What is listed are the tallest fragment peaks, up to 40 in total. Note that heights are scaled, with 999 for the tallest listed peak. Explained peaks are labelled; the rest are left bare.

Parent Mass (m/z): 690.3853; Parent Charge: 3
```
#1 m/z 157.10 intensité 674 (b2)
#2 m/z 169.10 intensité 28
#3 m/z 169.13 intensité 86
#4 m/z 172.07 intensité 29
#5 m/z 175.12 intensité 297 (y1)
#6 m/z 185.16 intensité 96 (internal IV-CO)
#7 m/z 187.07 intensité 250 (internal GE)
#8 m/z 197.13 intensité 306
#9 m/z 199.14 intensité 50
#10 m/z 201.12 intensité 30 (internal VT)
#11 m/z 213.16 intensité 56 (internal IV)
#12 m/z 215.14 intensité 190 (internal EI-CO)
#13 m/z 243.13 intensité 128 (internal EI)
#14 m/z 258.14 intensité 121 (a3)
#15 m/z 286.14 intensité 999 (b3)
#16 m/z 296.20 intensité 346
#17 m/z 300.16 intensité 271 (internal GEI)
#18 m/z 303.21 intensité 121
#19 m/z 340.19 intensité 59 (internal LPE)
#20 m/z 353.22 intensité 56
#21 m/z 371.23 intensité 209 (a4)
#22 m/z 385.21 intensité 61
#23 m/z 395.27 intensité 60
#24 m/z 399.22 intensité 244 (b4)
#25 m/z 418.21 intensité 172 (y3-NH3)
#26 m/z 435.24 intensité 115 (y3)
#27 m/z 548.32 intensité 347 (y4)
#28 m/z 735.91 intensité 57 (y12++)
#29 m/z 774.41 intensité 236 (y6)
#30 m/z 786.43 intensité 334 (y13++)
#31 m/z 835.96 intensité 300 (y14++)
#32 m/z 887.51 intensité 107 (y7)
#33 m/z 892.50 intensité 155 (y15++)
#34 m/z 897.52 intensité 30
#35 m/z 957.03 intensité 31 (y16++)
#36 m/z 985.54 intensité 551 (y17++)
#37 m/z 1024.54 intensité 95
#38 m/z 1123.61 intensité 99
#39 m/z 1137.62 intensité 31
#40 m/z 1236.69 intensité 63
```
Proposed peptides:
* VGEIVTENALRLPEIPYR, probability 0.99
PTMs: none
Theoretical neutral mass: 2068.1317 Da
Share of listed intensity explained: 81%
Bond coverage: 11 of 17
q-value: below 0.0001

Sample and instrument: The sample analysed here came from Microbacterium sp. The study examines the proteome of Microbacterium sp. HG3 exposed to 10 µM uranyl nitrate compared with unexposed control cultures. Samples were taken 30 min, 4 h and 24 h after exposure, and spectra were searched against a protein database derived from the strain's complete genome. Sample conditions: strain: HG3. The peptides come from proteins digested with trypsin. These spectra were measured on Q Exactive HF.